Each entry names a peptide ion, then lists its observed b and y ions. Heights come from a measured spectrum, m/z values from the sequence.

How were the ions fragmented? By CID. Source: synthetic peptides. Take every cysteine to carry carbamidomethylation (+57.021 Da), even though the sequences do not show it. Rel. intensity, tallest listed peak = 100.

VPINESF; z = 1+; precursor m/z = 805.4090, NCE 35
(253.118,2%) (y2)
(310.213,4%) (b3)
(382.161,2%) (y3)
(424.255,23%) (b4)
(496.204,13%) (y4)
(553.298,100%) (b5)
(609.288,5%) (y5)
(640.330,54%) (b6)
(706.341,67%) (y6)

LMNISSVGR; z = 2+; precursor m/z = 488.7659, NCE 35
(175.119,2%) (y1)
(232.140,6%) (y2)
(245.132,20%) (b2)
(331.209,8%) (y3)
(359.175,23%) (b3)
(366.704,5%) (y7(2+))
(418.241,21%) (y4)
(432.224,6%) (y8(2+))
(472.259,35%) (b4)
(505.273,87%) (y5)
(559.291,9%) (b5)
(618.357,21%) (y6)
(646.323,3%) (b6)
(732.400,100%) (y7)
(745.391,2%) (b7)
(802.413,2%) (b8)
(863.440,3%) (y8)

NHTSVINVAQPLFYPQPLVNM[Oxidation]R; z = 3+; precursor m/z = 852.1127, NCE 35
(324.679,2%) (y5(2+))
(353.157,3%) (b3)
(373.205,5%) (y6(2+))
(383.696,2%) (b7(2+))
(433.230,6%) (b8(2+))
(436.197,14%) (y3)
(437.234,3%) (y7(2+))
(440.189,4%) (b4)
(468.749,6%) (b9(2+))
(485.761,23%) (y8(2+))
(532.778,9%) (b10(2+))
(535.266,8%) (y4)
(539.257,4%) (b5)
(567.292,10%) (y9(2+))
(581.304,7%) (b11(2+))
(637.846,4%) (b12(2+))
(640.826,10%) (y10(2+))
(648.350,6%) (y5)
(652.341,10%) (b6)
(697.368,8%) (y11(2+))
(711.380,35%) (b13(2+))
(745.403,100%) (y6)
(766.384,17%) (b7)
(792.912,81%) (b14(2+))
(809.924,25%) (y13(2+))
(841.438,11%) (b15(2+))
(845.443,2%) (y14(2+))
(865.453,9%) (b8)
(873.461,6%) (y7)
(894.977,5%) (y15(2+))
(905.468,29%) (b16(2+))
(936.490,15%) (b9)
(951.998,8%) (y16(2+))
(953.994,9%) (b17(2+))
(970.514,95%) (y8)
(1008.540,5%) (y17(2+))
(1010.536,6%) (b18(2+))
(1058.075,6%) (y18(2+))
(1060.070,54%) (b19(2+))
(1064.548,43%) (b10)
(1101.591,4%) (y19(2+))
(1117.092,19%) (b20(2+))
(1133.577,39%) (y9)
(1152.115,5%) (y20(2+))
(1161.601,3%) (b11)
(1190.609,12%) (b21(2+))
(1220.644,6%) (y21(2+))
(1274.685,6%) (b12)
(1280.646,12%) (y10)
(1393.730,3%) (y11)
(1421.754,8%) (b13)
(1490.782,17%) (y12)
(1584.817,11%) (b14)
(1809.928,3%) (b16)

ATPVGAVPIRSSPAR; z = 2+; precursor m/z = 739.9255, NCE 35
(343.209,7%) (y3)
(369.213,2%) (b4)
(426.235,2%) (b5)
(430.241,4%) (y4)
(442.259,11%) (y8(2+))
(481.793,1%) (b10(2+))
(491.793,3%) (y9(2+))
(497.272,6%) (b6)
(517.273,14%) (y5)
(525.309,2%) (b11(2+))
(527.312,4%) (y10(2+))
(555.823,9%) (y11(2+))
(568.825,2%) (b12(2+))
(596.340,4%) (b7)
(605.357,1%) (y12(2+))
(617.351,1%) (b13(2+))
(653.883,100%) (y13(2+))
(673.374,2%) (y6)
(693.393,2%) (b8)
(704.407,7%) (y14(2+))
(806.477,2%) (b9)
(883.511,18%) (y8)
(962.578,8%) (b10)
(982.579,3%) (y9)
(1049.610,3%) (b11)
(1053.616,3%) (y10)
(1110.638,7%) (y11)
(1136.642,7%) (b12)
(1209.706,1%) (y12)
(1233.695,2%) (b13)
(1304.732,26%) (b14)
(1306.759,2%) (y13)

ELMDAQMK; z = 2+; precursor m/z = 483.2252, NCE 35
(147.113,6%) (y1)
(243.134,11%) (b2)
(278.153,33%) (y2)
(362.162,72%) (y6(2+))
(406.212,56%) (y3)
(418.704,6%) (y7(2+))
(477.249,50%) (y4)
(592.276,100%) (y5)
(688.297,11%) (b6)
(723.316,39%) (y6)
(819.338,11%) (b7)

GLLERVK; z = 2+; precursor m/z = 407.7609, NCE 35
(147.113,10%) (y1)
(171.113,19%) (b2)
(246.181,6%) (y2)
(266.166,2%) (y4(2+))
(284.197,12%) (b3)
(285.174,2%) (b5(2+))
(322.708,100%) (y5(2+))
(334.708,3%) (b6(2+))
(379.250,18%) (y6(2+))
(402.282,24%) (y3)
(531.325,60%) (y4)
(569.341,11%) (b5)
(644.409,76%) (y5)
(668.409,26%) (b6)

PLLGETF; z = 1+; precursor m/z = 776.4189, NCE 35
(267.134,8%) (y2)
(324.228,24%) (b3)
(381.250,14%) (b4)
(396.177,4%) (y3)
(453.198,3%) (y4)
(510.292,81%) (b5)
(566.282,52%) (y5)
(611.340,100%) (b6)
(679.366,4%) (y6)